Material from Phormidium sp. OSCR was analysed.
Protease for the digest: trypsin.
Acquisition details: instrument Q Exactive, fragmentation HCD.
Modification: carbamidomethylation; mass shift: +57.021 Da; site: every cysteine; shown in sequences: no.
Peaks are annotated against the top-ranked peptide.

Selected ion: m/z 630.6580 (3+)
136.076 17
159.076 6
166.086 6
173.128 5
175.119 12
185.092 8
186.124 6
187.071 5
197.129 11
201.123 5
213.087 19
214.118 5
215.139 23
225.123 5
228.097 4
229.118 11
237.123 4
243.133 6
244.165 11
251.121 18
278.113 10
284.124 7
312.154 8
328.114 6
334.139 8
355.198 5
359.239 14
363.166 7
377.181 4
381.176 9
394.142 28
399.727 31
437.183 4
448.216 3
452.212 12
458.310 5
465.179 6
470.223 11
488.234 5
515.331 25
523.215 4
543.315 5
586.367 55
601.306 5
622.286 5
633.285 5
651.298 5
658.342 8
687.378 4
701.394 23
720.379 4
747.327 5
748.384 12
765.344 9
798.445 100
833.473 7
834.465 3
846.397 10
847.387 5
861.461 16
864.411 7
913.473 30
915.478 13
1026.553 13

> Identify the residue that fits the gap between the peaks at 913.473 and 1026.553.
For a gap of 113.080, the match is leucine or isoleucine (L/I), with residue mass 113.084.

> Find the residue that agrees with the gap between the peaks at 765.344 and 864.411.
The gap amounts to 99.067; the matching residue is valine (V) at residue mass 99.068.

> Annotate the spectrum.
{"175.119": "y1", "359.239": "y3", "458.310": "y4", "515.331": "y5", "586.367": "y6", "701.394": "y7", "798.445": "y8", "399.727": "y8^2", "913.473": "y9", "1026.553": "y10", "243.133": "b2", "488.234": "b5", "651.298": "b6", "765.344": "b7", "864.411": "b8", "225.123": "b2-H2O", "312.154": "b3-H2O", "470.223": "b5-H2O", "633.285": "b6-H2O", "747.327": "b7-H2O", "846.397": "b8-H2O", "847.387": "b8-NH3", "215.139": "a2", "159.076": "int(SA)", "173.128": "int(IS-CO)", "185.092": "int(DP-CO)", "186.124": "int(NV-CO)", "187.071": "int(DA)", "201.123": "int(IS)", "213.087": "int(DP)", "214.118": "int(NV)", "229.118": "int(LD)", "278.113": "int(YN)", "284.124": "int(PDA)", "328.114": "int(DPD)", "377.181": "int(YNV)", "448.216": "int(AYNV)", "136.076": "immonium Y"}

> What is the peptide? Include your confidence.
EISSAYNVLDPDAGVALR, almost certain, 99%

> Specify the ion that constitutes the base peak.
Ion y8 is the peak at m/z 798.445: the last 8 residues (PDAGVALR), charge 1+.